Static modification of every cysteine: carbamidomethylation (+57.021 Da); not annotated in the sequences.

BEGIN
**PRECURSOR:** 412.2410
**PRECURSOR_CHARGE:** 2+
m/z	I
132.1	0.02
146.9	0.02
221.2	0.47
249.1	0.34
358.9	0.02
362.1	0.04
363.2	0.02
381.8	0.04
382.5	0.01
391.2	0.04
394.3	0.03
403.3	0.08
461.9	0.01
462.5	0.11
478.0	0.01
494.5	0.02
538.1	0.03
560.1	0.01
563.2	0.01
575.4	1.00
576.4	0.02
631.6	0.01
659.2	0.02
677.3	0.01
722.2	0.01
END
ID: TFLAMIK [secure]
Modified residues: none
Precursor error: +0.1 ppm
Matched intensity: 87%
Neutral mass: 822.467 Da
Interpreted peaks: 221.2 -> a2+ | 249.1 -> b2+ | 362.1 -> b3+ | 391.2 -> y3+ | 403.3 -> parent-H2O++ | 462.5 -> y4+ | 575.4 -> y5+ | 576.4 -> y5+ M+1

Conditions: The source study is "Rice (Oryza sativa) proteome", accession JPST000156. Origin (species): Oryza sativa. Sample details: material: undifferentiated cultured cells; extract: tryptic digest. Protein cleavage by trypsin. The mass spectrometer used for acquisition was LTQ Orbitrap. The fragment scans are low resolution (about ±0.5 m/z).